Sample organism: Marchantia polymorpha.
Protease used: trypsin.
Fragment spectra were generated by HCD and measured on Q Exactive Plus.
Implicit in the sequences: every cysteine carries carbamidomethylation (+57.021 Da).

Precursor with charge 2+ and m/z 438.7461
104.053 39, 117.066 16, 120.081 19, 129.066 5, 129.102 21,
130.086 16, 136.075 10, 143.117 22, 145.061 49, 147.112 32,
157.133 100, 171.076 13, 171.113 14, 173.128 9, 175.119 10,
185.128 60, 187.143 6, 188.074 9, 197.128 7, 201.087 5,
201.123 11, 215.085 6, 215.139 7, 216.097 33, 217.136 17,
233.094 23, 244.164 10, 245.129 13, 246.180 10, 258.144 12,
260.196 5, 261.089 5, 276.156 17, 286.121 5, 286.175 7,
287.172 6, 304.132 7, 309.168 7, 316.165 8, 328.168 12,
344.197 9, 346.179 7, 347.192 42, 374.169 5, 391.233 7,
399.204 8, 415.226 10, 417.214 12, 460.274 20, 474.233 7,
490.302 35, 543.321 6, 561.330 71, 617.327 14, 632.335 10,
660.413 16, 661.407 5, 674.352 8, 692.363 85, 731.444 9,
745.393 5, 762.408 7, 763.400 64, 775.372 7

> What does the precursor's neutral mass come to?
Mass (neutral) 875.478 Da, computed as (m/z − 1.00728) × 2.

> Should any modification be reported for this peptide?
Nope.

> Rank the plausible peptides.
LAMTIAEK
Probability correct: 0.99

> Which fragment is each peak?
157.133 a2; 692.363 y6; 561.330 y5; 763.400 y7; 185.128 b2; 347.192 y3; 104.053 imm M; 147.112 y1; 233.094 int(MT); 129.102 y1-H2O; 460.274 y4; 276.156 y2; 130.086 y1-NH3; 258.144 y2-H2O; 417.214 b4; 328.168 int(MTI-H2O); 399.204 b4-H2O; 674.352 y6-H2O; 316.165 b3; 197.128 int(TI-H2O); 286.175 int(TIA); 215.139 int(TI); 304.132 int(AMT); 346.179 int(MTI); 215.085 int(MT-H2O); 543.321 y5-H2O; 187.143 int(TI-CO); 286.121 int(AMT-H2O); 745.393 y7-H2O; 201.087 int(AE)

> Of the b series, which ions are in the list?
b2, b3 and b4.

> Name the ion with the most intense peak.
That peak, m/z 157.133, is a2: the first 2 residues (LA), charge 1+, minus CO.

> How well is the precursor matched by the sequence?
That is an error of -1.1 ppm, since the calculated m/z is 438.7466.

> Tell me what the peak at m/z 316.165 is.
At m/z 316.165: b3, corresponding to the first 3 residues (LAM), charge 1+.